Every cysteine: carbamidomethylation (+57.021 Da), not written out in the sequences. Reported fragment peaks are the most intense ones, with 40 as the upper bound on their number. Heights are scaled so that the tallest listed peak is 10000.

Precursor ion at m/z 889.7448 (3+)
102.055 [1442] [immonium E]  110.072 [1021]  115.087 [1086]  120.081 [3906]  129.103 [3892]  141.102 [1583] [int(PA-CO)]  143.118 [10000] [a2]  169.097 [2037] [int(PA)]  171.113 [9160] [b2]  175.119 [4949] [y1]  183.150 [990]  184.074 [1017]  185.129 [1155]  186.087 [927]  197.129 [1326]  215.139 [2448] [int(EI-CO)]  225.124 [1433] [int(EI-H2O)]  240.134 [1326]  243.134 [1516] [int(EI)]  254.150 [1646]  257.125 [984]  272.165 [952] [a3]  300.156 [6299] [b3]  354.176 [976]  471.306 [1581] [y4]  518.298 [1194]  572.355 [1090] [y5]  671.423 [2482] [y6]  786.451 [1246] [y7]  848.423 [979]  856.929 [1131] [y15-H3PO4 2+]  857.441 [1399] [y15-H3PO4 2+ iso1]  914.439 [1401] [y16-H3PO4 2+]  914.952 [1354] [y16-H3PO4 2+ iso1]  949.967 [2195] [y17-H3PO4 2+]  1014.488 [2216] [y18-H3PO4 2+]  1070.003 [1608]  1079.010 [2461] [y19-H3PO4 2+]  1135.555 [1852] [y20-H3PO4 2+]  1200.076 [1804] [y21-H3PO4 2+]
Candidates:
1. AVEIEEADS[+79.9663]EREEEGKDVTPAKR, probability 0.99
Mods: phosphorylation on S9; Molecular formula: C106H176N31O47P; Cleavages seen: 7 of 22; Measured neutral mass: 2666.213 Da

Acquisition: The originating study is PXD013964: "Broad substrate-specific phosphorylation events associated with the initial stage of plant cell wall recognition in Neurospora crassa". Sample organism: Neurospora crassa. Conditions of this sample: strain: FGSC 2489; genotype: wild type; medium: Vogel's salts, pre-grown on 2% sucrose; treatment: D-xylose; dose: 2 mM; time: 2 minute; extract: IMAC phosphopeptide enrichment. Measured on Q Exactive.